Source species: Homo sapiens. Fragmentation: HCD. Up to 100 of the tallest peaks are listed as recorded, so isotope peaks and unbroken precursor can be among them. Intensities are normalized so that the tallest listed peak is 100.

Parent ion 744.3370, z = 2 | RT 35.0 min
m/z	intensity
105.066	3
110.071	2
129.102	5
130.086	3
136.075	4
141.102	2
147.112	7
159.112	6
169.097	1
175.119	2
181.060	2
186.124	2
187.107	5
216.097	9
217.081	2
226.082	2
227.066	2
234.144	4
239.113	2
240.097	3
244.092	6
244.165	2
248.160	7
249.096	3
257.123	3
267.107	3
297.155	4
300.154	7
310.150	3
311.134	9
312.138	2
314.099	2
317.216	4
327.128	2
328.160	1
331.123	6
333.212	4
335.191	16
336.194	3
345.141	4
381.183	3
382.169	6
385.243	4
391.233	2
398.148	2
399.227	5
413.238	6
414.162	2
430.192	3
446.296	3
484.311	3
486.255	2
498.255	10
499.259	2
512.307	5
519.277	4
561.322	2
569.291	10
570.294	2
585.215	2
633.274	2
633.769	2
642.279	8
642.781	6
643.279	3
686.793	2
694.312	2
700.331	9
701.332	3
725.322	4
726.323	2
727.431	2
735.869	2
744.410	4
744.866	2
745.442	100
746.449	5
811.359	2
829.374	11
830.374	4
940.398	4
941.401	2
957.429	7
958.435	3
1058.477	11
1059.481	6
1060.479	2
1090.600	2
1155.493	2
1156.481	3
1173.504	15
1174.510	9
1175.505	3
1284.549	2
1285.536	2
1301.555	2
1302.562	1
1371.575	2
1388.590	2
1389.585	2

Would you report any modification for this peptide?
No, there is none to report.

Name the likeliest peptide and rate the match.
{"VSQDTQEMAYSTK": "secure, 99%"}

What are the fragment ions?
129.102 -> y1-H2O | 130.086 -> y1-NH3 | 136.075 -> Y immonium | 147.112 -> y1 | 159.112 -> a2 | 169.097 -> b2-H2O | 187.107 -> b2 | 216.097 -> internal SQ | 217.081 -> internal DT | 244.092 -> internal QD | 248.160 -> y2 | 297.155 -> b3-H2O | 327.128 -> internal QDT-H2O | 331.123 -> internal SQD | 335.191 -> y3 | 336.194 -> y3 M+1 | 345.141 -> internal QDT | 430.192 -> b4 | 498.255 -> y4 | 499.259 -> y4 M+1 | 569.291 -> y5 | 570.294 -> y5 M+1 | 700.331 -> y6 | 701.332 -> y6 M+1 | 811.359 -> y7-H2O | 829.374 -> y7 | 830.374 -> y7 M+1 | 940.398 -> y8-NH3 | 941.401 -> y8-NH3 M+1 | 957.429 -> y8 | 958.435 -> y8 M+1 | 1058.477 -> y9 | 1059.481 -> y9 M+1 | 1060.479 -> y9 M+2 | 1155.493 -> y10-H2O | 1156.481 -> y10-NH3 | 1173.504 -> y10 | 1174.510 -> y10 M+1 | 1175.505 -> y10 M+2 | 1301.555 -> y11 | 1302.562 -> y11 M+1 | 1371.575 -> y12-NH3 | 1388.590 -> y12 | 1389.585 -> y12 M+1

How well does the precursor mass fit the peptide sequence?
The m/z calculates to 744.3378, so the error is -1.0 ppm.

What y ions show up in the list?
y1, y2, y3, y4, y5, y6, y7, y8, y9, y10, y11 and y12.

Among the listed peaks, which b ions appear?
b2 and b4.

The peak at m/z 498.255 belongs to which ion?
m/z 498.255 is labelled y4, which refers to the last 4 residues (YSTK), charge 1+.